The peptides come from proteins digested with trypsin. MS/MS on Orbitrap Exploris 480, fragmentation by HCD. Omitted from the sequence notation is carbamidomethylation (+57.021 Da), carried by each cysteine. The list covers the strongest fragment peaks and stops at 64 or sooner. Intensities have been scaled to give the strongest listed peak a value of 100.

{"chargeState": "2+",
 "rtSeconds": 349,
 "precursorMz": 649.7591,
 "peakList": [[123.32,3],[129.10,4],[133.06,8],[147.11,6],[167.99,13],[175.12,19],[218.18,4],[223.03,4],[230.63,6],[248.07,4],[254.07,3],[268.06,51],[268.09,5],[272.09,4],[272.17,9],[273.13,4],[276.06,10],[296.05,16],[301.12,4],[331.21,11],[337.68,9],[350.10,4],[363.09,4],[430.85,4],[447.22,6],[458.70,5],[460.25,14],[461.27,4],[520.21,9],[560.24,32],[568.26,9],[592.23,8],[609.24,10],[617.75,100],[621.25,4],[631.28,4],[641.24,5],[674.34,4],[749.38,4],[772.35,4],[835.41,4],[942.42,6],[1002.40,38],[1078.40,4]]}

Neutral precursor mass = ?
M = (m/z − 1.00728) × 2 = 1297.504 Da.

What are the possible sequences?
DCSM(ox)DVDERR
Match probability: 99%
Lower-ranked matches: -

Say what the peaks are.
| m/z | ion |
|---|---|
| 175.12 | y1 |
| 331.21 | y2 |
| 460.25 | y3 |
| 674.34 | y5 |
| 337.68 | y5++ |
| 592.23 | y9++ |
| 276.06 | b2 |
| 363.09 | b3 |
| 772.35 | y6-NH3 |
| 560.24 | y9-CH4SO++ |
| 248.07 | a2 |
| 617.75 | precursor-CH4SO++ |
| 641.24 | precursor-NH3++ |

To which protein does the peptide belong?
Two-component response regulator-like APRR5 (APRR5, Q6LA42), residues 460 to 469; it is shared, with other genes numbering 2.

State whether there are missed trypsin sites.
Missed cleavage count: 1; located after R9.